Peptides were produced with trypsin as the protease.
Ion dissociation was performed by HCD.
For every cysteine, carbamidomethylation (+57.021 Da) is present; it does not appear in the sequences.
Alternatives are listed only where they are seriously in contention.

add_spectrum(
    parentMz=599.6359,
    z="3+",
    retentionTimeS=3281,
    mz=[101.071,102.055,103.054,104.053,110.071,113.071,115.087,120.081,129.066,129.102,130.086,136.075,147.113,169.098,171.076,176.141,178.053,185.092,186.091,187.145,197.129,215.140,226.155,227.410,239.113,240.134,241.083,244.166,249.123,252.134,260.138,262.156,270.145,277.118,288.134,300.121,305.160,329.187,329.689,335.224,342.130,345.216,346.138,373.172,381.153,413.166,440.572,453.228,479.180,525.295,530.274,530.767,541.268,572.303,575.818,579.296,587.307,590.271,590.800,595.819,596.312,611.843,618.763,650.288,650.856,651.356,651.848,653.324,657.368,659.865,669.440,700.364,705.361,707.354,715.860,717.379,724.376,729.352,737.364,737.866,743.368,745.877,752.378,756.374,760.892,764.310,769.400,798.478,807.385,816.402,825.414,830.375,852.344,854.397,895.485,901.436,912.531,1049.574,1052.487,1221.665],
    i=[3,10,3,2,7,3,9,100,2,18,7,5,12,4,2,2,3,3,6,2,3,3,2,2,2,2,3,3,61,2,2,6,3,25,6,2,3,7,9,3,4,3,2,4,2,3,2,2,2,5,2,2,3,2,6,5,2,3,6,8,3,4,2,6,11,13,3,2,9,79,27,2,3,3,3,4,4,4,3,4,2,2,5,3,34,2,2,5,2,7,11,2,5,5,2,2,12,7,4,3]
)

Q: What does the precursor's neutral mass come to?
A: 1795.886 Da, which is the difference m/z − 1.00728 multiplied by 3.

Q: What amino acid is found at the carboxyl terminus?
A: Lysine, symbol K.

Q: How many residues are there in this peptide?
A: Residue count: 16.

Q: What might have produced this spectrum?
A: FESDPATHNEPGVRLK
Match confidence: 99%

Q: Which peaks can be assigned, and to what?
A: 102.055 = imm(E), 110.071 = imm(H), 120.081 = imm(F), 129.102 = y1-H2O, 130.086 = y1-NH3, 147.113 = y1, 169.098 = internal PA, 239.113 = internal TH, 249.123 = a2, 252.134 = internal PAT-H2O, 270.145 = internal PAT, 277.118 = b2, 300.121 = internal SDP, 335.224 = y6++, 346.138 = b3-H2O, 381.153 = internal HNE, 479.180 = b4, 525.295 = y9++, 575.818 = y10++, 650.288 = internal PATHNE, 650.856 = y12-H2O++, 651.356 = y12-NH3++, 659.865 = y12++, 669.440 = y6, 717.379 = y13++, 752.378 = y14-NH3++, 760.892 = y14++, 798.478 = y7, 816.402 = y15-H2O++, 825.414 = y15++, 912.531 = y8, 1049.574 = y9, 1221.665 = y11

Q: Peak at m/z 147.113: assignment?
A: The peak at m/z 147.113 is y1: the last residue (K), charge 1+.

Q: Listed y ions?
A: y1, y6, y7, y8, y9, y10, y11, y12, y13, y14 and y15.